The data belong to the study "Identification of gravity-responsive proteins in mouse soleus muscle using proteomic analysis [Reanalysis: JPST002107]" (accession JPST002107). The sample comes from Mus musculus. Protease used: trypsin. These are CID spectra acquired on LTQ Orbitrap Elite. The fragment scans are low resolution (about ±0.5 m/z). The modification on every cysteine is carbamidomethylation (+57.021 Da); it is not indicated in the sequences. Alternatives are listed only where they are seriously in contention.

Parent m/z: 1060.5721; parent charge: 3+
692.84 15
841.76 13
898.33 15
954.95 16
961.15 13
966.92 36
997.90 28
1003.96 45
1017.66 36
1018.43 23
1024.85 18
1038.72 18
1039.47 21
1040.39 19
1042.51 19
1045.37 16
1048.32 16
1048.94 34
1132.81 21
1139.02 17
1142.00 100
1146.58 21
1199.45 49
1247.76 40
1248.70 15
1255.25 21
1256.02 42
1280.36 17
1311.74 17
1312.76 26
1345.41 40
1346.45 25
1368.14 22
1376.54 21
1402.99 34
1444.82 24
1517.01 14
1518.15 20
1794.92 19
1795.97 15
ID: VAEQELLDASERVQ[Deamidated]LLHTQNTSLINTKK
Estimated confidence: moderate
Also possible: VAEQELLDASER[Deamidated]VQLLHTQNTSLINTKK - very low
Too few site-determining ions to place the modification firmly.
Annotated peaks, taking the likeliest candidate: 1142.00 y20++, 1199.45 y21++, 1003.96 y26+++, 1256.02 y22++, 1345.41 b24++, 1247.76 y11, 1017.66 b18++, 966.92 b17++, 1402.99 b25++, 997.90 y17++ or y26-H2O+++, 1132.81 y20-H2O++, 1039.47 b10-NH3, 1146.58 y10, 1376.54 y24++, 1280.36 b23-H2O++, 1139.02 b20++, 1248.70 y11 M+1, 898.33 b8 or b16++, 692.84 y12++, 961.15 y25+++, 841.76 b15++